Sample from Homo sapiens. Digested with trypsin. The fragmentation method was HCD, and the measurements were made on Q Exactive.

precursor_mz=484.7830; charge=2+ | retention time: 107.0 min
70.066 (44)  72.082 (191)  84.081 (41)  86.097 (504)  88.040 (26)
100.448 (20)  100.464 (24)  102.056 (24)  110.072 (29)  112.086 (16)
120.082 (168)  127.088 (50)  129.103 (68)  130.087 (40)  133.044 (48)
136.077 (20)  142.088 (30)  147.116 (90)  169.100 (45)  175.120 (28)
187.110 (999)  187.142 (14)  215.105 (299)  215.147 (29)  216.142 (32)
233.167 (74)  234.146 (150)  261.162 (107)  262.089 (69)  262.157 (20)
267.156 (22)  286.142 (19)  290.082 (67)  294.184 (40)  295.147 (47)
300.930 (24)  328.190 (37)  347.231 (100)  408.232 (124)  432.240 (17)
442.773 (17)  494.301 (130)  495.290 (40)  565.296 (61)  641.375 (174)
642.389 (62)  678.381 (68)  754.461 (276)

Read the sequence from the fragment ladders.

Precursor at m/z 484.7830 and 2+, hence neutral mass 967.551 Da.

We read the y series from the C-terminus, starting from water plus a proton (19.018):
y1 147.116: +128.098 = K
y2 234.146: +87.030 = S
y3 347.231: +113.085 = L/I
y4 494.301: +147.070 = F
y5 641.375: +147.074 = F
y6 754.461: +113.086 = L/I
From the last y ion up to MH+: 214.10 = a gap, perhaps D + V

The b ions, taken from the N-terminus, build up from a proton (1.007):
b2 215.105: +214.098 = a gap, perhaps D + V
b3 328.190: +113.085 = L/I

So far the sequence reads {214.098}LFFLSK, with masses in place of the unread parts. I and L are not distinguished.

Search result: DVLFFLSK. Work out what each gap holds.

214.098 Da is DV, whose residues add up to 214.095.
Its calculated mass is 967.538 Da, and the precursor gives 967.551.

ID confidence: 0.99
Fragment annotation: y1+ at 147.116 | y2+ at 234.146 | y3+ at 347.231 | y4+ at 494.301 | y5+ at 641.375 | y6+ at 754.461 | b2+ at 215.105 | b3+ at 328.190 | y1-H2O+ at 129.103 | y1-NH3+ at 130.087 | a1+ at 88.040 | a2+ at 187.110 | internal LF-CO at 233.167 | internal LF at 261.162 | internal FF at 295.147 | internal LFF at 408.232 | immonium V at 72.082 | immonium K-NH3 at 84.081 | immonium L/I at 86.097 | immonium F at 120.082